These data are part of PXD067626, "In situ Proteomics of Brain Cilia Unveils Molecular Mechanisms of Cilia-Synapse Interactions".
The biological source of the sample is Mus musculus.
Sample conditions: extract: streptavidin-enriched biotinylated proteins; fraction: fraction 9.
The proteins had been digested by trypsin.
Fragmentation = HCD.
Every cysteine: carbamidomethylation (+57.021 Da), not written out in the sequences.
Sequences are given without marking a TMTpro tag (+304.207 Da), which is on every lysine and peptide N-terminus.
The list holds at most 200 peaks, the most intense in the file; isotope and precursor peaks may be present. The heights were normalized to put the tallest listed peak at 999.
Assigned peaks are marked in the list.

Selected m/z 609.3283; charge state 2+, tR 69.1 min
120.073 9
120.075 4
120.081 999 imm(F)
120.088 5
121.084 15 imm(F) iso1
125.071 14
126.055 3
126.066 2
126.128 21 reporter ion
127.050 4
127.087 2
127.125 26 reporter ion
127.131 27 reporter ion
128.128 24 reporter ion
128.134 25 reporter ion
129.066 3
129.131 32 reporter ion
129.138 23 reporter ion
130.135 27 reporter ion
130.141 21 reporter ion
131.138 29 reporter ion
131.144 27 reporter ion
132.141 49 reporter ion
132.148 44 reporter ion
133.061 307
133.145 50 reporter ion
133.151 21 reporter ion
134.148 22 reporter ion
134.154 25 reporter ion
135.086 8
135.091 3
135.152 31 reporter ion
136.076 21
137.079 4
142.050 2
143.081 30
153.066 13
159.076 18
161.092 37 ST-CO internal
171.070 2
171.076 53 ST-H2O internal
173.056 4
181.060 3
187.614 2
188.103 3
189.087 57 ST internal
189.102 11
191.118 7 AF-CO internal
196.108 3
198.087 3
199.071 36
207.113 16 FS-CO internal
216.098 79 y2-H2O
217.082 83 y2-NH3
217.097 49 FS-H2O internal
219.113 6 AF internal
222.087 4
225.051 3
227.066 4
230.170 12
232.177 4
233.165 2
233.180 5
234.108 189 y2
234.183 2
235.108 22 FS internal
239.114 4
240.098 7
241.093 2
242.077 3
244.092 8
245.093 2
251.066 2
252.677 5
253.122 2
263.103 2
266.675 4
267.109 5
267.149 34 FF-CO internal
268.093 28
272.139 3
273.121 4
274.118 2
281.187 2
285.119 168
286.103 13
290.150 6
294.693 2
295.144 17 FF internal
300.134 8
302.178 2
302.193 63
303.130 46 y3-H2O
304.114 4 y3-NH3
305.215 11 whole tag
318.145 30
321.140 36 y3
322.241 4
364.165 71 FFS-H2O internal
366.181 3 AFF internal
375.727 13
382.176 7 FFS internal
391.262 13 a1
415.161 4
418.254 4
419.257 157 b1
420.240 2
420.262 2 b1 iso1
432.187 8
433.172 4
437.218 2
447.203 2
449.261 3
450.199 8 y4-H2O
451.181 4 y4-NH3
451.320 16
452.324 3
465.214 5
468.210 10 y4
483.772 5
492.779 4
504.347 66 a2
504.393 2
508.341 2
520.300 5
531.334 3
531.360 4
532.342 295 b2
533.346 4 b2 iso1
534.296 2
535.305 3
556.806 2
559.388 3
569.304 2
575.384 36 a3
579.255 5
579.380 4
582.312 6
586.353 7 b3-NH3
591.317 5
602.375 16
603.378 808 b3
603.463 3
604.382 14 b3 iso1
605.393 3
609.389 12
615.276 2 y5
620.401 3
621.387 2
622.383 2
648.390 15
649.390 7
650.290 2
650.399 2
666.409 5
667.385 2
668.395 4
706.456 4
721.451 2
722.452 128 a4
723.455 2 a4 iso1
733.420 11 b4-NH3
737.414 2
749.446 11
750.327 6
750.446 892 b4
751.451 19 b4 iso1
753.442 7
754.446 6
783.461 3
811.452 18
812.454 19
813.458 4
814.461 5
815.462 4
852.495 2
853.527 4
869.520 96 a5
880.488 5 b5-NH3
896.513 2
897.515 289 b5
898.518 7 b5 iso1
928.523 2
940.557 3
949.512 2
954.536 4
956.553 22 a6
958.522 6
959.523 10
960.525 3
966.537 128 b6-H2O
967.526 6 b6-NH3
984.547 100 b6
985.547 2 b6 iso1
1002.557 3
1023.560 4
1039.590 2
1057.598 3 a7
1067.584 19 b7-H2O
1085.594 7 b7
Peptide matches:
  NIAFFSTN | almost certain, 99%
Mods: only the fixed ones; Chemical formula: C50[13C]7H85N11[15N]2O16; Calculated monoisotopic mass: 1216.6413 Da; Mass error: +0.6 ppm; Backbone bonds with an ion: 7 of 7; Taxon: Mus musculus; Observed mass: 1216.642 Da; Peptide ends: one end was not made by the enzyme; Order taken from the database: none